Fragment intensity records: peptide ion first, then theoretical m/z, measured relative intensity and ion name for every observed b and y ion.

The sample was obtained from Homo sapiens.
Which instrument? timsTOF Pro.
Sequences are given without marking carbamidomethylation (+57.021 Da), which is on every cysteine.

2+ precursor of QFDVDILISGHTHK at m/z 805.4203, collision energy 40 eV
276.1343	66 "b2",
284.1717	44 "y2",
385.2194	26 "y3",
391.1612	61 "b3",
490.2296	38 "b4",
522.2783	50 "y4",
579.2997	55 "y5",
605.2566	34 "b5",
666.3318	56 "y6",
718.3406	42 "b6",
779.4159	100 "y7",
831.4247	29 "b7",
892.4999	100 "y8",
944.5088	12 "b8",
1005.5840	61 "y9",
1120.6110	65 "y10",
1219.6793	43 "y11",
1326.6688	29 "b12",
1334.7063	25 "y12",
1463.7278	45 "b13"

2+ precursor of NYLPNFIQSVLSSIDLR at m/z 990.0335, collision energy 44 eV
278.1135	100 "b2",
288.2030	78 "y2",
391.1976	65 "b3",
603.3461	33 "y5",
690.3781	72 "y6",
803.4622	85 "y7",
862.4457	16 "b7",
902.5306	47 "y8",
989.5626	50 "y9",
1117.6212	40 "y10",
1230.7052	58 "y11",
1588.8694	74 "y14"

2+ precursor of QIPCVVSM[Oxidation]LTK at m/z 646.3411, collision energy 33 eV
339.2027	66 "b3",
361.2445	100 "y3",
694.3804	54 "y6",
953.4794	33 "y8",
1044.5216	78 "b9",
1050.5322	33 "y9"

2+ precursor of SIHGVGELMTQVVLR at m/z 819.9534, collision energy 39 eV
201.1234	100 "b2",
338.1823	90 "b3",
395.2037	24 "b4",
494.2722	29 "b5",
551.2936	24 "b6",
614.3984	44 "y5",
680.3362	25 "b7",
715.4461	20 "y6",
793.4203	65 "b8",
846.4866	22 "y7",
924.4608	22 "b9",
1088.6133	75 "y9",
1145.6348	20 "y10",
1301.7246	19 "y12"

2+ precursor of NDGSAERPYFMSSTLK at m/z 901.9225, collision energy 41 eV
260.1969	84 "y2",
374.1306	48 "b4",
448.2766	100 "y4",
666.3491	56 "y6",
730.3115	69 "b7",
813.4175	80 "y7",
1137.4960	68 "b10",
1429.7144	45 "y12",
1543.6482	33 "b14"

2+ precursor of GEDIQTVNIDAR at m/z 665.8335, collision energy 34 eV
302.0983	90 "b3",
361.1830	81 "y3",
588.3100	64 "y5",
644.2886	59 "b6",
687.3784	61 "y6",
788.4261	100 "y7",
916.4847	99 "y8",
1029.5687	37 "y9",
1085.5110	46 "b10",
1144.5957	34 "y10",
1273.6383	28 "y11"

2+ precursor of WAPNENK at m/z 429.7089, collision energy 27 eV
258.1237	22 "b2",
261.1557	38 "y2",
390.1983	23 "y3",
504.2412	53 "y4",
601.2940	51 "y5",
672.3311	100 "y6"

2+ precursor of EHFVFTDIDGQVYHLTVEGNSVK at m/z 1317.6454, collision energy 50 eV
414.1772	38 "b3",
504.2776	100 "y5",
513.2456	88 "b4",
633.3203	39 "y6",
876.3887	43 "b7",
989.4727	47 "b8",
1083.5793	52 "y10",
1104.4996	45 "b9",
1345.7111	50 "y12"